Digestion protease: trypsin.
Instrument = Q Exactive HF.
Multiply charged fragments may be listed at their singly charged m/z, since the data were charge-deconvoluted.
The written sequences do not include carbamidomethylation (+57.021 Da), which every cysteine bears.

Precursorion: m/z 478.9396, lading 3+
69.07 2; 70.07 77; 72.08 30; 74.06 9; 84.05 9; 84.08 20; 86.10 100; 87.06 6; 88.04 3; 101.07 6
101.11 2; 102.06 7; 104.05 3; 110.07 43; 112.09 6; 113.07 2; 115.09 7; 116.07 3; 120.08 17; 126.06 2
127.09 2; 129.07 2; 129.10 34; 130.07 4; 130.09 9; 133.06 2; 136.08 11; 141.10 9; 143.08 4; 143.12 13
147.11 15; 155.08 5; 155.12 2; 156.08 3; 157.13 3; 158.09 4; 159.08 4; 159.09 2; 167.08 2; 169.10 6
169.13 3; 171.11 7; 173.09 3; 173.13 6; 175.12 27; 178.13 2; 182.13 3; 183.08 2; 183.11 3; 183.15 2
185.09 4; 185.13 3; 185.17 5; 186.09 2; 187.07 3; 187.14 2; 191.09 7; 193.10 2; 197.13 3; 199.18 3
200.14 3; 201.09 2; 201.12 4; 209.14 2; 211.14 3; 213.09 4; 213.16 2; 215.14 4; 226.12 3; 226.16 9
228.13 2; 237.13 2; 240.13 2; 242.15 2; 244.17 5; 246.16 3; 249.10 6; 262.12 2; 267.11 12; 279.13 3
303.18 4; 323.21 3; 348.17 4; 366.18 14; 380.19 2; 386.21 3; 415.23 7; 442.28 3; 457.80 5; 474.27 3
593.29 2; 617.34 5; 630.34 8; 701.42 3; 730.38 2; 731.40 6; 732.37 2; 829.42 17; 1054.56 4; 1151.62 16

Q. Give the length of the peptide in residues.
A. 14 residues.

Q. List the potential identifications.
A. LGIPPKPDAATQAR
Match probability: 99%

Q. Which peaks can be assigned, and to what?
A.
175.12 y1
246.16 y2
617.34 y6
829.42 y8
1054.56 y10
1151.62 y11
171.11 b2
158.09 y1-NH3
143.12 a2
323.21 internal PPK
70.07 immonium P
74.06 immonium T
84.05 immonium Q-NH3
84.08 immonium K-NH3
86.10 immonium L/I
88.04 immonium D
101.07 immonium Q
101.11 immonium K
112.09 immonium R-NH3

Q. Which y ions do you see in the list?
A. y1, y2, y6, y8, y10 and y11.